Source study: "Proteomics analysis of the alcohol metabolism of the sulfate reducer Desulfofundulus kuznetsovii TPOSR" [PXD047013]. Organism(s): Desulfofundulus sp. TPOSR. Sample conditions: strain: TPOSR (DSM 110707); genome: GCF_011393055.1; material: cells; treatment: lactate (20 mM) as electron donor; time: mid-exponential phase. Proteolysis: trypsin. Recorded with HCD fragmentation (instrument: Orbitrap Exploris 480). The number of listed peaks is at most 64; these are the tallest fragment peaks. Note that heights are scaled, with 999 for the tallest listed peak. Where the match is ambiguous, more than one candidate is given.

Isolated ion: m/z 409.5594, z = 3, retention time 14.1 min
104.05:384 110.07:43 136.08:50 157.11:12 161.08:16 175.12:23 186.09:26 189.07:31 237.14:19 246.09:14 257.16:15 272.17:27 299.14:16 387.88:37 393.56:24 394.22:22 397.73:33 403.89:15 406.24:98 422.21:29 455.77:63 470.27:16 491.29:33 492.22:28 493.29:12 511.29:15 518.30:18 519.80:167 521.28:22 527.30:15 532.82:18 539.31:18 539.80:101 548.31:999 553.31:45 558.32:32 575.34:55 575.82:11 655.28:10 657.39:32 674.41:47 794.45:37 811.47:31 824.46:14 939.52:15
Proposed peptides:
1. MGGAVHVFRPR (almost certain, 99%)
Mods: none
Monoisotopic mass: 1225.6502 Da
Precursor mass error: +5.0 ppm
Intensity explained: 82%
Bonds covered: 8 of 10
Specificity: one end was not made by the enzyme
Explained peaks:
y1 175.12
y2 272.17
y5 674.41
y6 811.47
y6++ 406.24
y7++ 455.77
y8++ 491.29
y9++ 519.80
y10++ 548.31
b2 189.07
b3 246.09
y1-H2O 157.11
y4-NH3 558.32
y5-NH3 657.39
y6-NH3 794.45
y6-NH3++ 397.73
y9-NH3++ 511.29
y10-NH3++ 539.80
a2 161.08
precursor-NH3+++ 403.89
int. GGA 186.09
int. VH 237.14
M immonium 104.05
H immonium 110.07